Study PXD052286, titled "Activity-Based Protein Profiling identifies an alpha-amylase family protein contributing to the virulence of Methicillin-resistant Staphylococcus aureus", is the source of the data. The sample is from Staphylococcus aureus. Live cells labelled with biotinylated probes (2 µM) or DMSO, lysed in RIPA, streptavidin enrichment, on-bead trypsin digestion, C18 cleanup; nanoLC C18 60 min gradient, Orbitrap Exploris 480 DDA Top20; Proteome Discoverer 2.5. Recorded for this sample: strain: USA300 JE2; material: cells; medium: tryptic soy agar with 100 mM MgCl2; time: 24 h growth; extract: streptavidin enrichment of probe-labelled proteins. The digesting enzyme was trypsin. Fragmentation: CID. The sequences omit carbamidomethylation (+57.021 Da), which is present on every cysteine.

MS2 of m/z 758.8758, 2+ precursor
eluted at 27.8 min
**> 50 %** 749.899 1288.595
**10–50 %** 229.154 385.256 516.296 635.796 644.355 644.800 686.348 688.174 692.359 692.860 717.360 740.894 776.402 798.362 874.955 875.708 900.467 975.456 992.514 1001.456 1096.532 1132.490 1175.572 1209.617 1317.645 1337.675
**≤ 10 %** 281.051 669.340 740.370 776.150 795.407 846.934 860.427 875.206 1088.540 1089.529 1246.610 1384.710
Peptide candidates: {"AQAASLDSEQMRPL": "99%"}
Modifications: none; Molecular formula: C62H105N19O23S; Precursor mass error: +1.3 ppm; Intensity explained: 41%; Bonds covered: 10 of 13; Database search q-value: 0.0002; Measured neutral mass: 1515.737 Da; Order taken from the database: A1-Q2, S8-E9, P13-L14
Interpreted peaks:
y2: 229.154
y3: 385.256
y4: 516.296
b12-H2O^2+: 635.796
y5: 644.355
b12^2+: 644.800
y7: 860.427
y8: 975.456
b10: 1001.456
y9: 1088.540
b11: 1132.490
y10: 1175.572
y11: 1246.610
b12: 1288.595
y12: 1317.645